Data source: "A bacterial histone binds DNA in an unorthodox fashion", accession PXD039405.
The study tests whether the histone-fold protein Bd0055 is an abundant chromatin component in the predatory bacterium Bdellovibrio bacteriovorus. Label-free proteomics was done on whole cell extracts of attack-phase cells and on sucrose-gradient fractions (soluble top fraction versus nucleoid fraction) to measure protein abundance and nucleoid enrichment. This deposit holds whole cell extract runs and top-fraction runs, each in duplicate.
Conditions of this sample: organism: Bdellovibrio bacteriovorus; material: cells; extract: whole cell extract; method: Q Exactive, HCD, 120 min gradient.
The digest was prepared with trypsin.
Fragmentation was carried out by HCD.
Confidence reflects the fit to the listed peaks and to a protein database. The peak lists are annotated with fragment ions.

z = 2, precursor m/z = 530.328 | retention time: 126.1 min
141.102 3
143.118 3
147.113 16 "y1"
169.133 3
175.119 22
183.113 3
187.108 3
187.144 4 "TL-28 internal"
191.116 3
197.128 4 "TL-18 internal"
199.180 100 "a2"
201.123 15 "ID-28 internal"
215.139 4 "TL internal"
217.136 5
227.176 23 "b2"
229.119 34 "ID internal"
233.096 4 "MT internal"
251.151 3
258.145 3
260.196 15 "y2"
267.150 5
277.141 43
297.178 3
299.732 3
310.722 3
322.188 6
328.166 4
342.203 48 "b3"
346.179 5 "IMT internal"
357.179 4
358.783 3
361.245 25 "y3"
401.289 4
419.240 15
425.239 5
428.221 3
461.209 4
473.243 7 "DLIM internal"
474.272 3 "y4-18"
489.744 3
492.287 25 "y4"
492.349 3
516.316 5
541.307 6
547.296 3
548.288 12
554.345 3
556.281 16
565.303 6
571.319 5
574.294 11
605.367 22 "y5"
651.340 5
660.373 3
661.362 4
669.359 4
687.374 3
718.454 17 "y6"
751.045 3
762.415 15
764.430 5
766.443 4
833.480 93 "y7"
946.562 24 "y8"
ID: IIDLIMTLK
Confidence in the match: 99%
Next best: none close
Molecular formula: C49H90N10O13S
Calculated monoisotopic mass: 1058.6410 Da
Bonds covered: 8 of 8
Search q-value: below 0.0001
Observed mass: 1058.641 Da
Order taken from the database: none